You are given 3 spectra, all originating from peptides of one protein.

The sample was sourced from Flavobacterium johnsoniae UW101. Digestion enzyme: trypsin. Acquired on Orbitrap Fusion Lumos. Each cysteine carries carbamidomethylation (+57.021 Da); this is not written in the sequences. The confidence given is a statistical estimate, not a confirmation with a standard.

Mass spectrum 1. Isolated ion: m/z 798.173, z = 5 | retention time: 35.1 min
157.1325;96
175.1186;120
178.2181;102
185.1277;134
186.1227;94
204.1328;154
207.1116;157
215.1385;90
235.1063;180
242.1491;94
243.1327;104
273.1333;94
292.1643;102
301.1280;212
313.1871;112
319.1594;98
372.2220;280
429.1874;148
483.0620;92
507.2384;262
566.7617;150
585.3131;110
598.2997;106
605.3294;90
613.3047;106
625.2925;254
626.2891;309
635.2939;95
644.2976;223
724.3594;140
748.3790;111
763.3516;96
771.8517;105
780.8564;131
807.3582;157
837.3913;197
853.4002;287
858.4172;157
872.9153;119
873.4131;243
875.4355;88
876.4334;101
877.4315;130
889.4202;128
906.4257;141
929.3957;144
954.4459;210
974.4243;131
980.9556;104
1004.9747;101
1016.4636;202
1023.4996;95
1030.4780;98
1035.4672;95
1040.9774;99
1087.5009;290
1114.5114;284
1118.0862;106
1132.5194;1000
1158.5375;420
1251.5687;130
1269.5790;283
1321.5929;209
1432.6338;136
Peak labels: 204.1328 [y2 +GK] | 319.1594 [y3 +D] | 507.2384 [y5 +ST] | 644.2976 [y6 +H] | 807.3582 [y7 +Y] | 906.4257 [y8 +V] | 1035.4672 [y9 +E] | 1132.5194 [y10 +P] | 566.7617 [y10(2+)] | 1269.5790 [y11 +H] | 635.2939 [y11(2+)] | 1432.6338 [y12 +Y] | 780.8564 [y13(2+) +Q] | 837.3913 [y14(2+) +I] | 872.9153 [y15(2+) +A] | 954.4459 [y16(2+) +Y] | 1004.9747 [y17(2+) +T] | 889.4202 [y23(3+)] | 185.1277 [b2 +LA] | 625.2925 [b6] | 724.3594 [b7 +V] | 853.4002 [b8 +E] | 1016.4636 [b9 +Y] | 1087.5009 [b10 +A] | 1158.5375 [b11 +A] | 1321.5929 [b12 +Y] | 626.2891 [y6-18] | 1114.5114 [y10-18] | 1251.5687 [y11-18] | 771.8517 [y13-18(2+)] | 980.9556 [b18-18(2+)] | 157.1325 [a2] | 207.1116 [int YA-28] | 215.1385 [int IE-28] | 235.1063 [int YA] | 242.1491 [int IQ] | 243.1327 [int IE] | 273.1333 [int YH-28] | 292.1643 [int YK] | 301.1280 [int YH] | 313.1871 [int AIQ] | 429.1874 [int QYH] | 873.4131 [y15(2+)+i]
Call: LASTHDVEYAAYKIEGETTYAIQYHPEVYHSTDGK (99%)
Looks chimeric with: KGWEPM[Oxidation]LPTGISEIIKEHHLFGYHPQK [z=4] - 186.1227 [b2] | 372.2220 [y3] | 598.2997 [b5] | 858.4172 [b7] | 876.4334 [y7]

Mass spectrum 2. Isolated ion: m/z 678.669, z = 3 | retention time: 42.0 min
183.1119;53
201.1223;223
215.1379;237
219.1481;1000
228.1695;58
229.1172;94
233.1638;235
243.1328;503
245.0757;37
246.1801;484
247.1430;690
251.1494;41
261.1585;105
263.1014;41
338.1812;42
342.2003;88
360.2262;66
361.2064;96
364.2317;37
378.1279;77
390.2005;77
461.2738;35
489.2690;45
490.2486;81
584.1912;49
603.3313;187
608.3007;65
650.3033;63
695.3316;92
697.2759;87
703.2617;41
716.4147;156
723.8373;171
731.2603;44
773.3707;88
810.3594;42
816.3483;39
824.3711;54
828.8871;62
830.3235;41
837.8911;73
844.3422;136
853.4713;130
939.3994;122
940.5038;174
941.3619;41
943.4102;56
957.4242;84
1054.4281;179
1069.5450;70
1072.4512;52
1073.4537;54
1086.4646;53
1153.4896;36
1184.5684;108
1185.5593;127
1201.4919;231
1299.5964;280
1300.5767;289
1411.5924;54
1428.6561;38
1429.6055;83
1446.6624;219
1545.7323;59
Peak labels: 246.1801 [y2 +VK] | 361.2064 [y3 +D] | 490.2486 [y4 +E] | 603.3313 [y5 +L] | 716.4147 [y6 +L] | 853.4713 [y7 +H] | 940.5038 [y8 +S] | 1069.5450 [y9 +E] | 1184.5684 [y10 +D] | 1299.5964 [y11 +D] | 650.3033 [y11(2+)] | 1446.6624 [y12 +F] | 723.8373 [y12(2+)] | 1545.7323 [y13 +V] | 773.3707 [y13(2+)] | 837.8911 [y14(2+) +E] | 247.1430 [b2 +VF] | 360.2262 [b3 +I] | 489.2690 [b4 +E] | 228.1695 [y2-18] | 1428.6561 [y12-18] | 828.8871 [y14-18(2+)] | 1300.5767 [b11-18] | 219.1481 [a2] | 461.2738 [a4] | 201.1223 [int EV-28] | 215.1379 [int IE-28] | 229.1172 [int EV] | 233.1638 [int FI-28] | 243.1328 [int IE] | 245.0757 [int DE] | 251.1494 [int HL] | 261.1585 [int FI] | 263.1014 [int FD] | 338.1812 [int SHL] | 342.2003 [int IEV] | 364.2317 [int HLL] | 378.1279 [int FDD] | 390.2005 [int FIE]
Call: VFIEVFDDESHLLEDVK (99%)

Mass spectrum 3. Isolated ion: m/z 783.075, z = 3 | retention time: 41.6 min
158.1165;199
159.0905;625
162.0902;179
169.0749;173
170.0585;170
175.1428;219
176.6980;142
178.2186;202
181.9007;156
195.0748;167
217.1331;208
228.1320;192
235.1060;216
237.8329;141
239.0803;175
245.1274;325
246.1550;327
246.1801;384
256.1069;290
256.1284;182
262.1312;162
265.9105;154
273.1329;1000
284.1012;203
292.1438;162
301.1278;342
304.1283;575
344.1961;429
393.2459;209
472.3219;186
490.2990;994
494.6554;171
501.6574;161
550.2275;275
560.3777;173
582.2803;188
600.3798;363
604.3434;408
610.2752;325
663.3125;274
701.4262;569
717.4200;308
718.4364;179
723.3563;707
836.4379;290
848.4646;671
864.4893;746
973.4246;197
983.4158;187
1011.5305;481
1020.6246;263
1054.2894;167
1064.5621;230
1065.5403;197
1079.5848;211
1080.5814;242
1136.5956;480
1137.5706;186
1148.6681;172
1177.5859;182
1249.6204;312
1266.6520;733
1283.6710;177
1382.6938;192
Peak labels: 246.1550 [y2 +AR] | 472.3219 [y4 +LI] | 600.3798 [y5 +Q] | 701.4262 [y6 +T] | 864.4893 [y7 +Y] | 1079.5848 [y9 +SQ] | 1136.5956 [y10 +G] | 1283.6710 [y11 +F] | 256.1069 [b4(2+)] | 610.2752 [b5 +V] | 723.3563 [b6 +L] | 836.4379 [b7 +I] | 1064.5621 [b9 +LD] | 1266.6520 [y11-17] | 582.2803 [a5] | 1080.5814 [y9+i]
Call: MQHNVLILDFGSQYTQLIAR (99%)

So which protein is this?
GMP synthase [glutamine-hydrolyzing] (guaA, A5FHB4).

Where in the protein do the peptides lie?
MQHNVLILDFGSQYTQLIAR (1-20), LASTHDVEYAAYKIEGETTYAIQYHPEVYHSTDGK (143-177), VFIEVFDDESHLLEDVK (299-315).

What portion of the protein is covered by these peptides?
14% of the protein: 72 of 509 residues.